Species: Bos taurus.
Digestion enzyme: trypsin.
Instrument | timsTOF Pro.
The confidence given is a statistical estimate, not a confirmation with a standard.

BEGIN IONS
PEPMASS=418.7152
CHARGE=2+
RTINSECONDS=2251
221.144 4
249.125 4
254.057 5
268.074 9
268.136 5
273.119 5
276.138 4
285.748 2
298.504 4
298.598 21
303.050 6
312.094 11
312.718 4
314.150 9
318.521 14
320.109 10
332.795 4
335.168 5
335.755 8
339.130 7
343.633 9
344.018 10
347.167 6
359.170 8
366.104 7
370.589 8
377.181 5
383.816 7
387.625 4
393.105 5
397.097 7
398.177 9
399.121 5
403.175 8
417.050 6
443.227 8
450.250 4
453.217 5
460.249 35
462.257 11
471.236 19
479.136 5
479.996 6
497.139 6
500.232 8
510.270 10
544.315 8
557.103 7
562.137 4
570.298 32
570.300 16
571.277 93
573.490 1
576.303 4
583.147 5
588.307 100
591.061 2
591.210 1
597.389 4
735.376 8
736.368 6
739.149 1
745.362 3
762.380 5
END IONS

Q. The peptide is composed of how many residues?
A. Residue count: 7.

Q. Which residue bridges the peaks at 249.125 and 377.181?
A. A gap of 128.056 fits glutamine (Q), residue mass 128.059.

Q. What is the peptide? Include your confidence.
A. TFQLGDR
Certainty: fairly confident

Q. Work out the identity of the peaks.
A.
347.167,y3
460.249,y4
588.307,y5
735.376,y6
249.125,b2
377.181,b3
273.119,y2-NH3
443.227,y4-NH3
570.300,y5-H2O
571.277,y5-NH3
359.170,b3-H2O

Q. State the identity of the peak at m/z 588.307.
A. m/z 588.307 is due to y5, that is, the last 5 residues (QLGDR), charge 1+.

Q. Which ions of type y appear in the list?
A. y3, y4, y5 and y6.

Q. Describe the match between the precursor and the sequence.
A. Calculated m/z: 418.7167; error: -3.5 ppm.

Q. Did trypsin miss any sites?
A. There are none.